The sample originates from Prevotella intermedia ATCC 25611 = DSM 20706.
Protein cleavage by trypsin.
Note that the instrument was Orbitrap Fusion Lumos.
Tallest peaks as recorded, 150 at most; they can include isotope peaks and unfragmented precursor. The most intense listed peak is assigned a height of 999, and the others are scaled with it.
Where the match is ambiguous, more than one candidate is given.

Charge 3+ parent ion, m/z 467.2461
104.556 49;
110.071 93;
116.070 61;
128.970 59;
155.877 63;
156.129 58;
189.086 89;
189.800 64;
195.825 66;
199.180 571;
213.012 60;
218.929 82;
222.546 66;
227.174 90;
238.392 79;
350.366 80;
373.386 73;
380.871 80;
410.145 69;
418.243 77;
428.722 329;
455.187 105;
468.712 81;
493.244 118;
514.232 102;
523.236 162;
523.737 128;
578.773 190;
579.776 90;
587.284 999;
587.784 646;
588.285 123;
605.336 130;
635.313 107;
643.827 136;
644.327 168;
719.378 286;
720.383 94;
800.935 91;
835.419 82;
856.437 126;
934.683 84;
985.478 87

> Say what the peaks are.
605.336 y5, 719.378 y6 +N, 856.437 y7 +H, 428.722 y7 2+, 985.478 y8 +E, 493.244 y8 2+, 587.284 y10 2+ +ST, 643.827 y11 2+ +I, 227.174 b2 +LI, 578.773 y10-NH3 2+, 635.313 y11-NH3 2+, 199.180 a2, 189.086 internal ST, 455.187 internal STEH, 110.071 H immonium, 587.784 y10 2+ isotope, 588.285 y10 2+ 2nd isotope, 644.327 y11 2+ isotope, 720.383 y6 isotope

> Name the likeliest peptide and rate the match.
LISTEHNTSNRK (confidence 99%)